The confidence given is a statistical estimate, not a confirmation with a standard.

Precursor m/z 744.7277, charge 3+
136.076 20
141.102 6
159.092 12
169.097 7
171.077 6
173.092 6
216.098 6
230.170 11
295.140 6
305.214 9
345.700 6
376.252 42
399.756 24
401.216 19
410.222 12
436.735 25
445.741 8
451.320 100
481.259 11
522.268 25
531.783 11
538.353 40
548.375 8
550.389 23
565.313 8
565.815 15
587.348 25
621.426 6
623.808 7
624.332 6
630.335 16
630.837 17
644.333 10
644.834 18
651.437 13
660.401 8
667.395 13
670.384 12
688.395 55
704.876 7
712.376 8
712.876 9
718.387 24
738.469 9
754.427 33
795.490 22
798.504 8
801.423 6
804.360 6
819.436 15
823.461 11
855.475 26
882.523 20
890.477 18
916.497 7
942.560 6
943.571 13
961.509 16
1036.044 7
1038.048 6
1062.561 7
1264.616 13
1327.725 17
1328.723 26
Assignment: (tmtpro)-GC(cam)PVTAATSDLTSESK(tmtpro)
Assignment confidence: secure
Could also be: none
Modifications: a TMTpro tag on the N-terminus, carbamidomethylation on C2 and a TMTpro tag on K16
Precursor error: +0.5 ppm
Share of listed intensity explained: 34%
Bonds covered: 12 of 15
Organism: Mus musculus
Precursor neutral mass: 2231.161 Da
What each peak is:
451.320	y1
538.353	y2
754.427	y4
855.475	y5
522.268	b2
718.387	b4
890.477	b6
961.509	b7
819.436	b5
1264.616	b10
667.395	y3
305.214	cleaved tag
1062.561	b8
801.423	b5-H2O

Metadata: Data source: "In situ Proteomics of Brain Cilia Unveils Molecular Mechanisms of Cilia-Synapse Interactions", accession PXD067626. The material is from Mus musculus. The digesting enzyme was trypsin. Precursors were fragmented using HCD.